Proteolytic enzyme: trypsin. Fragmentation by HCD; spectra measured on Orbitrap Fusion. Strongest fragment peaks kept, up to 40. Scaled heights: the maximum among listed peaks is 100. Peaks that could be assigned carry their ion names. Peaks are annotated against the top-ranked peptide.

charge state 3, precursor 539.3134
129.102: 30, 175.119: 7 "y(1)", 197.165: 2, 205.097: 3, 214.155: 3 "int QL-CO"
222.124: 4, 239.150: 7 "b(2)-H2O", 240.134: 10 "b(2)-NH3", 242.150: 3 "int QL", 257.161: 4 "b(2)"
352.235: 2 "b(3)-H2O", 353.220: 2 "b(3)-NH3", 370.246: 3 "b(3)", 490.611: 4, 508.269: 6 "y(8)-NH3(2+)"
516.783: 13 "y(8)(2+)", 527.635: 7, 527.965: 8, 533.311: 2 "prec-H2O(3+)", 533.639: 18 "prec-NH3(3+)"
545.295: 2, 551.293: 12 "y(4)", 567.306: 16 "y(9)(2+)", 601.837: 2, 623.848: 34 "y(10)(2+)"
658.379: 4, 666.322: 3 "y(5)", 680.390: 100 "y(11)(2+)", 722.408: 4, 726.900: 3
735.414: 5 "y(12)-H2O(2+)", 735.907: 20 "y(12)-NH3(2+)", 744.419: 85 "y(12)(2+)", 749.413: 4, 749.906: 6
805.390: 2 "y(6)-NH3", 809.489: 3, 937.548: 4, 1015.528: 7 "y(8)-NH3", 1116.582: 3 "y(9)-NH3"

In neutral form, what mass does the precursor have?
1614.918 Da, where the mass equals 3 times (m/z − 1.00728).

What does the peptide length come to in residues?
Its length is 13 residues.

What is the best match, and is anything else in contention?
KQLLTPLRDQFTR (prob. 99%)

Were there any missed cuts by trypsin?
Missed cleavage count: 2; located after K1 and R8.